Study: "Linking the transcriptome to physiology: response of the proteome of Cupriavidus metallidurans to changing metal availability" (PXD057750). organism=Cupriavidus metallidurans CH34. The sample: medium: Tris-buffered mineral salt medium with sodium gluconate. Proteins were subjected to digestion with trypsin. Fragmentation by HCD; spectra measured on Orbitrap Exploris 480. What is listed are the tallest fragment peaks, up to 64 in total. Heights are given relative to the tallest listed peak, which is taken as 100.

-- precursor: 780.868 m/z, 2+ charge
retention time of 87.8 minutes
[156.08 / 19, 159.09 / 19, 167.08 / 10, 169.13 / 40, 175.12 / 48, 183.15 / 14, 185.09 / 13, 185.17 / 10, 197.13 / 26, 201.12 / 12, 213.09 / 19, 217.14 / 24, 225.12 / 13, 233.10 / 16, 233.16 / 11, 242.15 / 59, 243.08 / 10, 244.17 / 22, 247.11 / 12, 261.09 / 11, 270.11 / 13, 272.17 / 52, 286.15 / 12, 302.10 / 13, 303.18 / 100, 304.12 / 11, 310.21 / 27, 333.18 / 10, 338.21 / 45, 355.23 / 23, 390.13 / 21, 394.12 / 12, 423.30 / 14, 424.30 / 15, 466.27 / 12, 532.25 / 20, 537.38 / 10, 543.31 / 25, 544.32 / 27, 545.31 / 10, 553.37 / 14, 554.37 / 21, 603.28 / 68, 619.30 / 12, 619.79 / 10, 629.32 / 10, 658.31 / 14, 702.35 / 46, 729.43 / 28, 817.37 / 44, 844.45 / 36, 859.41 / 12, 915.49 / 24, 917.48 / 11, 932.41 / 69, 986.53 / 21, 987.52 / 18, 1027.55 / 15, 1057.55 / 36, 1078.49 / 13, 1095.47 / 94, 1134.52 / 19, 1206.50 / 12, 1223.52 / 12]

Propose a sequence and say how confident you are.
(pyro)-QLLQYDDVANDQR, probability 0.99

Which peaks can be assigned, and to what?
ion	m/z
y2	303.18
y9	1095.47
y8	932.41
y5	603.28
LQ internal	242.15
y1	175.12
y6	702.35
b3	338.21
y7	817.37
a3	310.21
a2	197.13
LLQ internal	355.23
y4	532.25
b2	225.12
y2-NH3	286.15
y10	1223.52
YDD internal	394.12
b4	466.27
y10-NH3	1206.50
b5	629.32

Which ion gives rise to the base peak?
The peak at m/z 303.18 belongs to y2, i.e. the last 2 residues (QR), charge 1+.

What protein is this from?
Protein translocase subunit SecA (secA, Q1LIN6), residues 654 to 666.